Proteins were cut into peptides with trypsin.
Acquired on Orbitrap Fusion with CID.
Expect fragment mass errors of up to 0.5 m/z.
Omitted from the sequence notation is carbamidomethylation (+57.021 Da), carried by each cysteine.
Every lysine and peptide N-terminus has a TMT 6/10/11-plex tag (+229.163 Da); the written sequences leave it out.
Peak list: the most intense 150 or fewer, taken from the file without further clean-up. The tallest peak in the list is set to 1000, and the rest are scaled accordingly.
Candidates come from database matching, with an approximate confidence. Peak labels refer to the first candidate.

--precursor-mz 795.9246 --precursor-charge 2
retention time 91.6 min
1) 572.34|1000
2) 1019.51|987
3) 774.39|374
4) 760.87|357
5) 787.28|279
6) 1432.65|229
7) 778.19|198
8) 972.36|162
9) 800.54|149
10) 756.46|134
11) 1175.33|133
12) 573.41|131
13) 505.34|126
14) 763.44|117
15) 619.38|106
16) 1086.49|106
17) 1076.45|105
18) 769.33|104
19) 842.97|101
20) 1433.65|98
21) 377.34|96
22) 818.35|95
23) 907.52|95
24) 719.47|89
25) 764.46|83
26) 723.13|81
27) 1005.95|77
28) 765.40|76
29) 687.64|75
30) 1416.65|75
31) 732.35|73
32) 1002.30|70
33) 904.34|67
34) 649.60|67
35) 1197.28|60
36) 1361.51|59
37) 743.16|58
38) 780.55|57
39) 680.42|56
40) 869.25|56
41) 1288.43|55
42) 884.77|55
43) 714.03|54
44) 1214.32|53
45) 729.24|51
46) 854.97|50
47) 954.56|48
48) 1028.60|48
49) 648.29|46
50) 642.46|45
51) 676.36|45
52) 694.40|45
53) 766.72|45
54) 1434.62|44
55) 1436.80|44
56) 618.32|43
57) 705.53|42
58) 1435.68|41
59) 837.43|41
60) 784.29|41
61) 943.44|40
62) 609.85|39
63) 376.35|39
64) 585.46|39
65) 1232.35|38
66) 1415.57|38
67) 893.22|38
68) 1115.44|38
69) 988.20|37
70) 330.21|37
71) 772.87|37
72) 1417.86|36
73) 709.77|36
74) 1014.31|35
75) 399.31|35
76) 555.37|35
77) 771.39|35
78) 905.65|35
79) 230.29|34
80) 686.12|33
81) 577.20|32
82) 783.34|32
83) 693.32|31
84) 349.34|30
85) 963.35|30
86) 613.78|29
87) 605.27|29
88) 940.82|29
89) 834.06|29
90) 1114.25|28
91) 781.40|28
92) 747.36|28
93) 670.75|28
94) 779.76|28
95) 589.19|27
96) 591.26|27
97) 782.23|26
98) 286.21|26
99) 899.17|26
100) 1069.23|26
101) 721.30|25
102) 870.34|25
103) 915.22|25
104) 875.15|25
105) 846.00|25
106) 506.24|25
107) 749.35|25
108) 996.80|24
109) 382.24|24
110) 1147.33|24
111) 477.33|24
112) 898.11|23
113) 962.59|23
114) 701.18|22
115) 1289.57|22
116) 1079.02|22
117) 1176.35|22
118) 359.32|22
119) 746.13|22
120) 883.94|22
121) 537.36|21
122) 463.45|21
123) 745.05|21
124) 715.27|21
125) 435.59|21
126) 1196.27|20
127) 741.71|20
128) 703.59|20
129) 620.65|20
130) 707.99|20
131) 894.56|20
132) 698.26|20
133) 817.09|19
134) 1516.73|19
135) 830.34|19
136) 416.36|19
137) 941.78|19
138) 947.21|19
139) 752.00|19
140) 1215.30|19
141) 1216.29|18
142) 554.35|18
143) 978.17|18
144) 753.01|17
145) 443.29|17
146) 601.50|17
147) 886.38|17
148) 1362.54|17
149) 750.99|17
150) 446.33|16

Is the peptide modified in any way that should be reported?
No modifications to list.

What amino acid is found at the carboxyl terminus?
Arginine (R)

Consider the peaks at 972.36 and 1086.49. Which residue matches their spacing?
Delta = 114.13; match: asparagine (N) (residue mass 114.04).

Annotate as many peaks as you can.
572.34  y5
800.54  y7
972.36  y9
1086.49  y10
377.34  b1
505.34  b2
619.38  b3
676.36  b4
904.34  b6
1019.51  b7
1076.45  b8
1416.65  b11
555.37  y5-17
954.56  y9-18
774.39  b5-17
349.34  a1
477.33  a2
591.26  a3
648.29  a4
763.44  a5
506.24  b2 M+1
573.41  y5 M+1

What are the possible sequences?
FQNGDIDGVLQR
Match confidence: firm, 99%
Also possible: none close

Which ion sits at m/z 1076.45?
Peak m/z 1076.45 -> b8: the first 8 residues (FQNGDIDG), charge 1+.

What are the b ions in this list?
b1, b2, b3, b4, b6, b7, b8 and b11.

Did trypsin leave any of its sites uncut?
Zero.

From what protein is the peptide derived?
Mitochondrial 10-formyltetrahydrofolate dehydrogenase (ALDH1L2, Q3SY69), residues 836 to 847.